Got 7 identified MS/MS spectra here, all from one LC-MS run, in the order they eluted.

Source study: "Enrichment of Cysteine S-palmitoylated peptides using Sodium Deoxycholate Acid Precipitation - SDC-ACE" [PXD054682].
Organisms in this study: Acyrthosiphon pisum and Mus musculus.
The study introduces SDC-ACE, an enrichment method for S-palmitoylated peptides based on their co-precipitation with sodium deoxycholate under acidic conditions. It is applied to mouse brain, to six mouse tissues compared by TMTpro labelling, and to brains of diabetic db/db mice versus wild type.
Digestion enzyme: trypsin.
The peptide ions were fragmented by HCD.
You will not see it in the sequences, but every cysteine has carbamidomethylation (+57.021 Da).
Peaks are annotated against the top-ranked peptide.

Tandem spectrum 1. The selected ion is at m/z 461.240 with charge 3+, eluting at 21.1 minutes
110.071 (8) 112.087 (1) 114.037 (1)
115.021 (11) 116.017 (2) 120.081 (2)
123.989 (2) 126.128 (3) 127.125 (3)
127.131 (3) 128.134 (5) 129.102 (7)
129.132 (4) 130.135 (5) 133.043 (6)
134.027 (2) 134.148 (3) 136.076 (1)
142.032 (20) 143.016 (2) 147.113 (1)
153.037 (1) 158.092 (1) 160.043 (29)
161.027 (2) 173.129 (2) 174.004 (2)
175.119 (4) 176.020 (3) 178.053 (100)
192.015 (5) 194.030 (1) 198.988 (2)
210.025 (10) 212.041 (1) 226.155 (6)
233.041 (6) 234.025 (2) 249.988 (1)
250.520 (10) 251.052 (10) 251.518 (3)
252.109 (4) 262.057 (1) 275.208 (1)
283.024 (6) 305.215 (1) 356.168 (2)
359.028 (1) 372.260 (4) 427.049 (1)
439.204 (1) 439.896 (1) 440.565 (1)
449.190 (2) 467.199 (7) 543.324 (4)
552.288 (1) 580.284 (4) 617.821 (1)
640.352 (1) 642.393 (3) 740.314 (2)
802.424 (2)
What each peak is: 147.113 y1+ +K | 275.208 y2+ +K | 372.260 y3+ +P | 543.324 y5+ +GN | 642.393 y6+ +V | 802.424 y7+ +C | 252.109 b2+ +HN | 467.199 b4+ +SQ | 580.284 b5+ +L | 740.314 b6+ +C | 129.102 y1-H2O+ | 449.190 b4-H2O+ | 439.204 a4+ | 552.288 a5+ | 110.071 Imm-H | 133.043 Imm-C(cam)
Peptide candidates:
* HNSQLCVGNPKK (confidence 90%)
Cleavages seen: 8 of 11
Protein: Chymase (Cma1, P21844)
Stretches of unproven order: H1-N2, S3-Q4, G8-N9

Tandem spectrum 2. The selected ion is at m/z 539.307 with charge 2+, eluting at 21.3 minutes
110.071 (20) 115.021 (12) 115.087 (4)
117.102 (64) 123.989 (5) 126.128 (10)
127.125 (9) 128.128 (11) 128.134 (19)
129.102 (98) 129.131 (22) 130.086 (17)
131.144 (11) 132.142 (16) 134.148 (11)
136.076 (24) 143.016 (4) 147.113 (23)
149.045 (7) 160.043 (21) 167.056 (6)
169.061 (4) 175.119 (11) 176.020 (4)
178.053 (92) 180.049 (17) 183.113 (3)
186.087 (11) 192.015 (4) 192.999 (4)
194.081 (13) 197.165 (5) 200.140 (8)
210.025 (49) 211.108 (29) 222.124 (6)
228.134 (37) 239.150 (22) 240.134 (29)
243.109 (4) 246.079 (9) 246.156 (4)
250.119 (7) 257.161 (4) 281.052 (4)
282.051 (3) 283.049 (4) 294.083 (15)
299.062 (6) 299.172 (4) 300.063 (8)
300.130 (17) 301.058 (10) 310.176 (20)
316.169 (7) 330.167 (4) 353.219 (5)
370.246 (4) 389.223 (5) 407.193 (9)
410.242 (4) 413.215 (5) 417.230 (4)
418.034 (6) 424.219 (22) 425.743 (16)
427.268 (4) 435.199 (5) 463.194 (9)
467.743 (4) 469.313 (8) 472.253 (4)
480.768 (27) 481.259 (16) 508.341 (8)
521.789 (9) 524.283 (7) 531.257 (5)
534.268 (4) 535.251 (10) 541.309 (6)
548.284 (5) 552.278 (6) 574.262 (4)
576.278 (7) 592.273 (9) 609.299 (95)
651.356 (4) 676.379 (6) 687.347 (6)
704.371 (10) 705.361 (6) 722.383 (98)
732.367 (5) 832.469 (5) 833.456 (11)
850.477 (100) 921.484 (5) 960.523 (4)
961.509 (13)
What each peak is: 147.113 y1+ +K | 310.176 y2+ +Y | 424.219 y3+ +N | 552.278 y4+ +Q | 609.299 y5+ +G | 722.383 y6+ +I | 850.477 y7+ +K | 425.743 y7++ | 228.134 b2+ +VQ | 469.313 b4+ +KI | 129.102 y1-H2O+ | 130.086 y1-NH3+ | 407.193 y3-NH3+ | 534.268 y4-H2O+ | 535.251 y4-NH3+ | 592.273 y5-NH3+ | 705.361 y6-NH3+ | 833.456 y7-NH3+ | 417.230 y7-NH3++ | 961.509 y8-NH3+ | 481.259 y8-NH3++ | 211.108 b2-NH3+ | 200.140 a2+ | 299.172 IGQ internal | 300.130 GQN internal | 370.246 QKI internal | 413.215 IGQN internal | 427.268 QKIG internal | 463.194 GQNY internal | 136.076 Imm-Y
Peptide candidates:
* VQKIGQNYK (confidence 99%)
Cleavages seen: 7 of 8
Protein: Synapsin-1 (Syn1, O88935)
Stretches of unproven order: V1-Q2

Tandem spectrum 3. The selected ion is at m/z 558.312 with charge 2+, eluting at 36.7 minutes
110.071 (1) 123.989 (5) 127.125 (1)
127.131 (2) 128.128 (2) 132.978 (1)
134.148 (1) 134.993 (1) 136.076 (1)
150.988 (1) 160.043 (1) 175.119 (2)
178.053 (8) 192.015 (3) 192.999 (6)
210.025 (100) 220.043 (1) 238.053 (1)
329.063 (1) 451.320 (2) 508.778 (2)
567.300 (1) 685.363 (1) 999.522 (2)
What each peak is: 175.119 y1+ +R | 508.778 y8++ | 685.363 y5-NH3+ | 999.522 y8-NH3+
Peptide candidates:
* VSNLEERLR (confidence 90%)
Cleavages seen: 2 of 8
Protein: Noelin (Olfm1, O88998)
Stretches of unproven order: S2-L8

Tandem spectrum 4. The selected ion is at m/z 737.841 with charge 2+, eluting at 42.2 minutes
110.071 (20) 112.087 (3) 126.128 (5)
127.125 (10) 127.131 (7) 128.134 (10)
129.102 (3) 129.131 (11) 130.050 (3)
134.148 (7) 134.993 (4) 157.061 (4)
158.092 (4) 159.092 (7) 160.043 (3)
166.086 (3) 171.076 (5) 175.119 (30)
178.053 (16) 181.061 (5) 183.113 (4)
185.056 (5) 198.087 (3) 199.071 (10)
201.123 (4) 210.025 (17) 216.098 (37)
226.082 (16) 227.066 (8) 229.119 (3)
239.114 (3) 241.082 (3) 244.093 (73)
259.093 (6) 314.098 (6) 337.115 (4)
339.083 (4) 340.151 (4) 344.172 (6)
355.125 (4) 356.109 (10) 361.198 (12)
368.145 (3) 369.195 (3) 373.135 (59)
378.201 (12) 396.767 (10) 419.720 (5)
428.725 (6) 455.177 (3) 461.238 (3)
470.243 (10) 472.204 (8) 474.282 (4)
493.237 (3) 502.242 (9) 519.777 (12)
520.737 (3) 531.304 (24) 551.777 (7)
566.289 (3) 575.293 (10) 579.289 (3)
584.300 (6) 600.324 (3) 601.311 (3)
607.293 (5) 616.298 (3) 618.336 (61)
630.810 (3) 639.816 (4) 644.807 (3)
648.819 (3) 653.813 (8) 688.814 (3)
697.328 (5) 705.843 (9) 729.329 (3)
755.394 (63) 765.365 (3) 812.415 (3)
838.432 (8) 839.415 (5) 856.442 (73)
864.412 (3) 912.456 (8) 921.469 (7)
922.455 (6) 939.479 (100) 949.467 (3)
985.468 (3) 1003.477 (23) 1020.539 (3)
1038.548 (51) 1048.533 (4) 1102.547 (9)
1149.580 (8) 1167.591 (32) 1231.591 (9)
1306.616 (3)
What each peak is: 175.119 y1+ +R | 361.198 y2+ +W | 474.282 y3+ +L | 531.304 y4+ +G | 618.336 y5+ +S | 755.394 y6+ +H | 378.201 y6++ | 856.442 y7+ +T | 428.725 y7++ | 1003.477 y8+ +M(ox) | 502.242 y8++ | 1102.547 y9+ +V | 551.777 y9++ | 1231.591 y10+ +E | 616.298 y10++ | 244.093 b2+ +NE | 373.135 b3+ +E | 472.204 b4+ +V | 158.092 y1-NH3+ | 344.172 y2-NH3+ | 600.324 y5-H2O+ | 601.311 y5-NH3+ | 369.195 y6-H2O++ | 838.432 y7-H2O+ | 839.415 y7-NH3+ | 419.720 y7-H2O++ | 939.479 y8-CH4SO+ | 985.468 y8-H2O+ | 470.243 y8-CH4SO++ | 493.237 y8-H2O++ | 1038.548 y9-CH4SO+ | 519.777 y9-CH4SO++ | 1167.591 y10-CH4SO+ | 584.300 y10-CH4SO++ | 607.293 y10-H2O++ | 226.082 b2-H2O+ | 227.066 b2-NH3+ | 355.125 b3-H2O+ | 356.109 b3-NH3+ | 455.177 b4-NH3+ | 216.098 a2+ | 705.843 precursor-CH4SO++ | 729.329 precursor-NH3++ | 201.123 EV-CO internal | 229.119 EV internal | 239.114 TH internal | 241.082 EE-H2O internal | 259.093 EE internal | 110.071 Imm-H | 112.087 Imm-R-NH3 | 159.092 Imm-W
Peptide candidates:
* NEEVM(ox)THSGLWR (confidence 99%)
Cleavages seen: 10 of 11
Stretches of unproven order: N1-E2

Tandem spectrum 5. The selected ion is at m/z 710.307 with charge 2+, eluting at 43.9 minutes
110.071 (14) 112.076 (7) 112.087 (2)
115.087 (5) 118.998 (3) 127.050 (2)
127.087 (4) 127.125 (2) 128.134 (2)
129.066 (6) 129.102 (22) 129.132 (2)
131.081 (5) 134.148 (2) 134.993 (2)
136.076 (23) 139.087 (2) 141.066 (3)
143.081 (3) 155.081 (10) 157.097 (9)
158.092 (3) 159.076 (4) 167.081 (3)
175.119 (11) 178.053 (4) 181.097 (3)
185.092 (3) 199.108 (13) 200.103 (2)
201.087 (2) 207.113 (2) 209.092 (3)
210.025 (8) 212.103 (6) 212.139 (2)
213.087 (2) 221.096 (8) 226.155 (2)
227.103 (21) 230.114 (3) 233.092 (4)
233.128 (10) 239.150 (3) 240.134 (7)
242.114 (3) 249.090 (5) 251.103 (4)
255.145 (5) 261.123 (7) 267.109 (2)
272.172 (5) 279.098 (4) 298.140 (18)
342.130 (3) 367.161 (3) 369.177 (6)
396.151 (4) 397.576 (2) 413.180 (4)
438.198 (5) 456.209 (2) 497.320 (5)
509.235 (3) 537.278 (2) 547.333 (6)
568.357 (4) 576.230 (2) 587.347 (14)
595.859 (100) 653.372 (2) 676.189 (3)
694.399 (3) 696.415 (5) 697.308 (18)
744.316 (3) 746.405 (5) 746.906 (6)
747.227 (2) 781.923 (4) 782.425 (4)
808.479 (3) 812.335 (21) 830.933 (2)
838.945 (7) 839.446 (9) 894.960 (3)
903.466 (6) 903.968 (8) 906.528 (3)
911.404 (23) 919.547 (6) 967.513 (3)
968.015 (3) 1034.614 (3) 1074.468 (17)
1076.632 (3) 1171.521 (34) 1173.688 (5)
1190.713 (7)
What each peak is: 175.119 y1+ +R | 537.278 y4+ +YAQ | 697.308 y5+ +C | 812.335 y6+ +D | 911.404 y7+ +V | 456.209 y7++ | 1074.468 y8+ +Y | 1171.521 y9+ +P | 249.090 b2+ +M(ox)T | 158.092 y1-NH3+ | 185.092 b2-CH4SO+ | 221.096 a2+ | 112.087 Imm-R-NH3 | 136.076 Imm-Y
Peptide candidates:
* M(ox)TPYVDCYAQR (confidence 99%)
Cleavages seen: 7 of 10
Protein: Cytochrome c oxidase subunit 4 isoform 2, mitochondrial (Cox4i2, Q91W29)
Stretches of unproven order: M1-T2, Y8-Q10

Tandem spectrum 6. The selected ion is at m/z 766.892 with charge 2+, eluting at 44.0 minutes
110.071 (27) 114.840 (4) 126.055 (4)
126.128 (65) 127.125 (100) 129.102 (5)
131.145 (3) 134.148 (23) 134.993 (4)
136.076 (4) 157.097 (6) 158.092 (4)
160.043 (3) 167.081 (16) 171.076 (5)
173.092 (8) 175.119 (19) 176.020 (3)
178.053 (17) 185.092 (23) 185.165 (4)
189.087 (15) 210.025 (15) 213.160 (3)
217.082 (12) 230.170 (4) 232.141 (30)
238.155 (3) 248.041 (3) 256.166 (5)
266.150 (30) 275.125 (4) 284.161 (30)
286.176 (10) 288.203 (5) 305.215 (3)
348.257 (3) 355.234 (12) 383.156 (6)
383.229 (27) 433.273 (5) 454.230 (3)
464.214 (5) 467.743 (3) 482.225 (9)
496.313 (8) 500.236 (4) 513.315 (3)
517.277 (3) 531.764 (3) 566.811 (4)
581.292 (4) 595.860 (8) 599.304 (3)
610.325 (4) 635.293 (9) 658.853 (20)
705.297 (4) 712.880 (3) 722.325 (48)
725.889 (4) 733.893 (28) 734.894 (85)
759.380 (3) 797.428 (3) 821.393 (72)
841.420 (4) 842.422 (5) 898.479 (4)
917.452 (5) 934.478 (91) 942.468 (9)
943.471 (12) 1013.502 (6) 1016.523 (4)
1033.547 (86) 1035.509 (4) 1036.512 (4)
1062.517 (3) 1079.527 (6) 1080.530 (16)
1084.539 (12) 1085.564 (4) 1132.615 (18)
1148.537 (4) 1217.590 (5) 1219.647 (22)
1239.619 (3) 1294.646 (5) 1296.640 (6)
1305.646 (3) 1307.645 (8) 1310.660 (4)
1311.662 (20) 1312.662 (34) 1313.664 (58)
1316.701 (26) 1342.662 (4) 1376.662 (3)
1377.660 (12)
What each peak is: 175.119 y1+ +R | 232.141 y2+ +G | 635.293 y5+ +CKD | 722.325 y6+ +S | 821.393 y7+ +V | 934.478 y8+ +I | 467.743 y8++ | 1033.547 y9+ +V | 517.277 y9++ | 1132.615 y10+ +V | 566.811 y10++ | 1219.647 y11+ +S | 610.325 y11++ | 1316.701 y12+ +P | 658.853 y12++ | 217.082 b2+ +SE | 500.236 b5+ +PSV | 599.304 b6+ +V | 158.092 y1-NH3+ | 705.297 y6-NH3+ | 917.452 y8-NH3+ | 1016.523 y9-NH3+ | 383.156 b4-H2O+ | 482.225 b5-H2O+ | 581.292 b6-H2O+ | 189.087 a2+ | 266.150 PSV-H2O internal | 284.161 PSV internal | 286.176 SVV internal | 383.229 PSVV internal | 496.313 PSVVI internal
Peptide candidates:
* SEPSVVIVSCKDGR (confidence 99%)
Cleavages seen: 10 of 13
Protein: Striated muscle-specific serine/threonine-protein kinase (Speg, Q62407)
Stretches of unproven order: S1-E2, C10-D12

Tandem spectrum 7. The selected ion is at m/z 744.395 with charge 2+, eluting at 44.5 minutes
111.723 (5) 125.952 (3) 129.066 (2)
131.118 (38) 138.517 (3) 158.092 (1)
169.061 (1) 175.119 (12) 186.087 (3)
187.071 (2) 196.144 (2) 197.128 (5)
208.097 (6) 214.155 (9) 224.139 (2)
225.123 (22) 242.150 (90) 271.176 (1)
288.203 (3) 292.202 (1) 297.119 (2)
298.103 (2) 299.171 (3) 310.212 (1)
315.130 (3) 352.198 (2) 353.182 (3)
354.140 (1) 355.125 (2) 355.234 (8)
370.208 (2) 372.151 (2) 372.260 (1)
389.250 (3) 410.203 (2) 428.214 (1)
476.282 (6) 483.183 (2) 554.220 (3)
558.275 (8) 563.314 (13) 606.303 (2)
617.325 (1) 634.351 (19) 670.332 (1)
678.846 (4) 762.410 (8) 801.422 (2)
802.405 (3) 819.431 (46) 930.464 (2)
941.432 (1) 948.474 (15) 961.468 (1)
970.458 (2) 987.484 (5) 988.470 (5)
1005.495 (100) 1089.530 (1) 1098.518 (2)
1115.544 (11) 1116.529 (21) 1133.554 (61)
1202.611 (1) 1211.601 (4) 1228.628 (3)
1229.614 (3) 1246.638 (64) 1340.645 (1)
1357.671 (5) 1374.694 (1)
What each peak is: 175.119 y1+ +R | 288.203 y2+ +I | 389.250 y3+ +T | 476.282 y4+ +S | 563.314 y5+ +S | 634.351 y6+ +A | 762.410 y7+ +Q | 819.431 y8+ +G | 948.474 y9+ +E | 1005.495 y10+ +G | 1133.554 y11+ +Q | 1246.638 y12+ +I | 1374.694 y13+ +Q | 242.150 b2+ +LQ | 355.234 b3+ +I | 158.092 y1-NH3+ | 271.176 y2-NH3+ | 617.325 y6-NH3+ | 801.422 y8-H2O+ | 802.405 y8-NH3+ | 930.464 y9-H2O+ | 987.484 y10-H2O+ | 988.470 y10-NH3+ | 1115.544 y11-H2O+ | 1116.529 y11-NH3+ | 558.275 y11-H2O++ | 1228.628 y12-H2O+ | 1229.614 y12-NH3+ | 1357.671 y13-NH3+ | 678.846 y13-H2O++ | 224.139 b2-H2O+ | 225.123 b2-NH3+ | 214.155 a2+ | 169.061 GE-H2O internal | 186.087 QG internal | 187.071 GE internal | 297.119 QGE-H2O internal | 299.171 IQG internal | 315.130 QGE internal | 370.208 QIQ internal | 372.151 QGEG internal | 428.214 IQGE internal
Peptide candidates:
* LQIQGEGQASSTIR (confidence 99%)
Cleavages seen: 13 of 13
Protein: Mitochondrial brown fat uncoupling protein 1 (Ucp1, P12242)
Stretches of unproven order: none